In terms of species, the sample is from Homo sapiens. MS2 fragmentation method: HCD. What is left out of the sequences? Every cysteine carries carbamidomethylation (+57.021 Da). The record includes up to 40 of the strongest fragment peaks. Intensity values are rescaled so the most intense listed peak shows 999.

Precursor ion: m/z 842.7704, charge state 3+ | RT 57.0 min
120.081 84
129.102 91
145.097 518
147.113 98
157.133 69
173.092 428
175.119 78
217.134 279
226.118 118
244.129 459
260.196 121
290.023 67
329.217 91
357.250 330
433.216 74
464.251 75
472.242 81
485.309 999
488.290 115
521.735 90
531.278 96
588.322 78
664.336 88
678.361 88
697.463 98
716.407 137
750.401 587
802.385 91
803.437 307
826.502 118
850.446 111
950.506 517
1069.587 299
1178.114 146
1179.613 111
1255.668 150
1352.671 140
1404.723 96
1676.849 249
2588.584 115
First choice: TAAIDIHQPNISSDLFSLDMPLK
Conf.: 0.99
Close rivals: n/a
Modified residues: none
Monoisotopic mass: 2525.2836 Da
Error: +2.3 ppm
Share of listed intensity explained: 51%
Bonds covered: 13 of 22
Protein's organism: Homo sapiens
Precursor neutral mass: 2525.289 Da
Order taken from the database: T1-A2, I4-D5, I6-Q8, P9-N10, S12-L15, L18-D19
Fragment assignments: a2 = 145.097; y8 = 950.506; b3 = 244.129; b2 = 173.092; y3 = 357.250; y7 = 803.437; y15 = 1676.849; y12 = 1352.671; y6 = 716.407; y2 = 260.196; b3-H2O = 226.118; y4 = 488.290; b8 = 850.446; y1 = 147.113; b10++ = 531.278; y1-H2O = 129.102; immonium F = 120.081; b5 = 472.242